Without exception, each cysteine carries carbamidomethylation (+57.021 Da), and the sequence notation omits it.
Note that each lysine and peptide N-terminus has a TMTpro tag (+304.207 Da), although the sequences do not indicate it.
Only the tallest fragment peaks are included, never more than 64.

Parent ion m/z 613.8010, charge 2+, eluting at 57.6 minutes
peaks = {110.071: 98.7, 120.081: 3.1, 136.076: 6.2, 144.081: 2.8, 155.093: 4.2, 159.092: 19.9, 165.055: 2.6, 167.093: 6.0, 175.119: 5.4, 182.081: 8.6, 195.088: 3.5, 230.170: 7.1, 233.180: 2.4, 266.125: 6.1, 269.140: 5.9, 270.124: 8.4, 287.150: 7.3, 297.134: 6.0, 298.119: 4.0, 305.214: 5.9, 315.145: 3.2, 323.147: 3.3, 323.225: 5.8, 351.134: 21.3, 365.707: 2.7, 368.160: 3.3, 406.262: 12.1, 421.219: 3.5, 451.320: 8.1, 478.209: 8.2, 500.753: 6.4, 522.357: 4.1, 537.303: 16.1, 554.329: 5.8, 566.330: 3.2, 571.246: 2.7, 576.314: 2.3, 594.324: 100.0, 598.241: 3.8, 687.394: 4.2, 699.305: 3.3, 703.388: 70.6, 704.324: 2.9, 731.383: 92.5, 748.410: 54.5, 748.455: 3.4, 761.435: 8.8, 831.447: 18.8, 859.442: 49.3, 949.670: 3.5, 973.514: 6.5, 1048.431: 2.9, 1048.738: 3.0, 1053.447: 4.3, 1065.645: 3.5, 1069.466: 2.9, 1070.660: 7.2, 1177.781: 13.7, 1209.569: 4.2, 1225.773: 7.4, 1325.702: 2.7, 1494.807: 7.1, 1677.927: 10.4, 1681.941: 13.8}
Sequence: TMGHQWY, probability 0.99
Modified residues: only the fixed ones
Theoretical neutral mass: 1225.5875 Da
Cleavages seen: 6 of 6
Neutral mass: 1225.587 Da
Residues the ladder does not order: none
What each peak is: 110.071 Imm-H | 136.076 Imm-Y | 159.092 Imm-W | 167.093 internal GH-CO | 182.081 y1 | 195.088 internal GH | 266.125 internal HQ | 287.150 internal QW-CO | 305.214 intact tag | 315.145 internal QW | 323.147 internal GHQ | 368.160 y2 | 406.262 b1 | 421.219 b5-H2O^2 | 478.209 y3-H2O | 537.303 b2 | 566.330 a3 | 576.314 b3-H2O | 594.324 b3 | 703.388 a4 | 731.383 b4 | 831.447 a5 | 859.442 b5

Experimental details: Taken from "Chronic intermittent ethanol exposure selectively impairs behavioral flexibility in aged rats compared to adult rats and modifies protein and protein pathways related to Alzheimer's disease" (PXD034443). The sample analysed here came from Rattus norvegicus. Experimental condition: material: hippocampus; time: young adult (8 weeks old at start); tmt mix: ethanol gavage and water gavage rats; fraction: 4. Proteins were digested with trypsin. For these measurements the instrument was Q Exactive HF.